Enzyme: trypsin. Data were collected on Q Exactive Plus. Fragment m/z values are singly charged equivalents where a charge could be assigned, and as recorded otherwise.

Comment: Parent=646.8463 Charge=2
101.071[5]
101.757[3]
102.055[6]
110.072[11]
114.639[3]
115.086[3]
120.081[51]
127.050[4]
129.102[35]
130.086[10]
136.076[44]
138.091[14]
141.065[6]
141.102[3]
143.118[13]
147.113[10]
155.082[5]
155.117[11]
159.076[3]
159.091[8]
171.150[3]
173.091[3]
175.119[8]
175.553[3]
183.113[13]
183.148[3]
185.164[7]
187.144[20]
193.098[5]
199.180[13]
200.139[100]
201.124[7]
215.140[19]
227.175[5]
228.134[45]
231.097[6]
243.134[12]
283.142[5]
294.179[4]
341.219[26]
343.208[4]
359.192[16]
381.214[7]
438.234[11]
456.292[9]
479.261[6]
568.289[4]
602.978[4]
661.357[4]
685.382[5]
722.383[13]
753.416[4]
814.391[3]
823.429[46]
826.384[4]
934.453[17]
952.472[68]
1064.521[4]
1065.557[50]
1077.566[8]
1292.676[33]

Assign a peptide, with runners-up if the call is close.
NLIETGNLGSFK
Confidence: 99%

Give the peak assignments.
y1 (147.113); y2 (294.179); y3 (381.214); y4 (438.234); y7 (722.383); y8 (823.429); y9 (952.472); y10 (1065.557); b2 (228.134); b3 (341.219); y1-18 (129.102); y1-17 (130.086); y9-18 (934.453); a2 (200.139); parent (1292.676); int. TG-18 (141.065); int. TG (159.076); int. LI-28 (199.180); int. IE-28 (215.140); int. LI (227.175); int. ET (231.097); int. IE (243.134); immonium E (102.055); immonium F (120.081)

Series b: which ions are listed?
b2 and b3.

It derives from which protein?
DUF4932 domain-containing protein (Fjoh_0468, A5FMR6), residues 101 to 112.

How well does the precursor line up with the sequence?
The error is +0.6 ppm relative to the theoretical m/z of 646.8459.

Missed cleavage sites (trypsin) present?
It has none.